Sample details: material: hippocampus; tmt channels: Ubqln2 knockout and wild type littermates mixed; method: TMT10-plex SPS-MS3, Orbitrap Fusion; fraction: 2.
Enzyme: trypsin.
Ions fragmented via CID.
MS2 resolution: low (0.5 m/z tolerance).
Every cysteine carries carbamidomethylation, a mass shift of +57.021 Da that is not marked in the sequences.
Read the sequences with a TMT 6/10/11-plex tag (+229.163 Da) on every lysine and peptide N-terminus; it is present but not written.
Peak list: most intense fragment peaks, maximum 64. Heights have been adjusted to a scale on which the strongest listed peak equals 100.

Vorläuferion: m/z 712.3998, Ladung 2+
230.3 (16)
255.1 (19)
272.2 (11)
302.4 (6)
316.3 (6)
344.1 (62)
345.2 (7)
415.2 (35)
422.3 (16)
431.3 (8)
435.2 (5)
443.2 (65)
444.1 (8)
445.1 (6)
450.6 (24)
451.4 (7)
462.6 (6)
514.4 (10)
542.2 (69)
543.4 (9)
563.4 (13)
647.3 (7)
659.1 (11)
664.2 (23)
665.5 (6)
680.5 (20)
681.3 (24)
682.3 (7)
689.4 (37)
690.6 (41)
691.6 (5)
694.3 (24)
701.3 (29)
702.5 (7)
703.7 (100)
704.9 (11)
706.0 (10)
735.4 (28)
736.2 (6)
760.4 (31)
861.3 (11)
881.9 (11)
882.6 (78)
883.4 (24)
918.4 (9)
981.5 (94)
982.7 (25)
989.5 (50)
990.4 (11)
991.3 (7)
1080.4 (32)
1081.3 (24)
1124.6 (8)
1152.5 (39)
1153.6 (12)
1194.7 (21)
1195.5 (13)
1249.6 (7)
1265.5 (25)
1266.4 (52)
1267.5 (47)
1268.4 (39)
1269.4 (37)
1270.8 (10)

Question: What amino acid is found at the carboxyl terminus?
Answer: It is arginine (R).

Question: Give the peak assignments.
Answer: 272.2 [y2 +PR], 435.2 [y3 +Y], 664.2 [y6 +TGA], 735.4 [y7 +A], 981.5 [y9 +VF], 1080.4 [y10 +V], 344.1 [b1 +N], 443.2 [b2 +V], 542.2 [b3 +V], 689.4 [b4 +F], 760.4 [b5 +A], 861.3 [b6 +T], 918.4 [b7 +G], 989.5 [b8 +A], 1152.5 [b9 +Y], 1249.6 [b10 +P], 255.1 [y2-NH3], 647.3 [y6-NH3], 316.3 [a1], 415.2 [a2], 1124.6 [a9], 703.7 [p-H2O^2+], 444.1 [b2 13C], 543.4 [b3 13C], 736.2 [y7 13C], 990.4 [b8 13C], 1081.3 [y10 13C], 1153.6 [b9 13C]

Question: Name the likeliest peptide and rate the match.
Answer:
* NVVFATGAYPR - near certain

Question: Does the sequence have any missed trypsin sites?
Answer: No site was missed.

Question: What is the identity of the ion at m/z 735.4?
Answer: The m/z 735.4 peak is y7, meaning the last 7 residues (ATGAYPR), charge 1+.

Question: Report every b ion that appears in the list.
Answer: b1, b2, b3, b4, b5, b6, b7, b8, b9 and b10.

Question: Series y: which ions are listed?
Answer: y2, y3, y6, y7, y9 and y10.